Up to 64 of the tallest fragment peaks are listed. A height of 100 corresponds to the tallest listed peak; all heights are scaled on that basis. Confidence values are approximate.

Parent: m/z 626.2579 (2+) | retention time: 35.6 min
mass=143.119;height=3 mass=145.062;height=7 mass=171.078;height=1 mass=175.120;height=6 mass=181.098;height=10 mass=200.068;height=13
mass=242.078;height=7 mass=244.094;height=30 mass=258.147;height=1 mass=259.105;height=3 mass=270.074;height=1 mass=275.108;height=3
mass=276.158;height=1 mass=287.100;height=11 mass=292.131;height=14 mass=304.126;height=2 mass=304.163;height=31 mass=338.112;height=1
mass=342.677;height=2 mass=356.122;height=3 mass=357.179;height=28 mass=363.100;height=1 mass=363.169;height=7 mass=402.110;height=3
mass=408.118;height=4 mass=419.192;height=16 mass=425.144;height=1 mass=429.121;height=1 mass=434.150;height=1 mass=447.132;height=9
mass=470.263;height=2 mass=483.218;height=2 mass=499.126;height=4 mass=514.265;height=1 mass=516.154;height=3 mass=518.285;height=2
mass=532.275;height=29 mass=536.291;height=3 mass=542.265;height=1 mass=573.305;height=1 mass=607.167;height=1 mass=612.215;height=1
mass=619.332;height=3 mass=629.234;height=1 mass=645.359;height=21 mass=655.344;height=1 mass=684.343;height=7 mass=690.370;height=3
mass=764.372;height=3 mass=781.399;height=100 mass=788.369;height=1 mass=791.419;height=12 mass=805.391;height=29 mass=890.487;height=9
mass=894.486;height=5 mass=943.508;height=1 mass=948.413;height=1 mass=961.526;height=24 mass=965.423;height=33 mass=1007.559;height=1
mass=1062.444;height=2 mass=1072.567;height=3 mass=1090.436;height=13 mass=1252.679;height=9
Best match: (cam)-DNC(cam)C(cam)ILDER
Match probability: 70%
Lower-ranked matches: none
Precursor neutral mass: 1250.501 Da
Fragment matches:
y1 +R	175.120
y2 +E	304.163
y3 +D	419.192
y4 +L	532.275
y5 +I	645.359
y6 +C(cam)	805.391
y7 +C(cam)	965.423
y7^2	483.218
b2 +(cam)-DN	287.100
b3 +C(cam)	447.132
b4 +C(cam)	607.167
y4-H2O	514.265
y6-NH3	788.369
y8-NH3	1062.444
b2-NH3	270.074
b3-H2O	429.121
a1	145.062
a2	259.105

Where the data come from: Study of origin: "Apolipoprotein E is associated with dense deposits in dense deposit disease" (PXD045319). This one is from Homo sapiens. Recorded for this sample: material: laser-microdissected glomeruli (FFPE kidney biopsy); clinical group: dense deposit disease. Digestion protease: trypsin.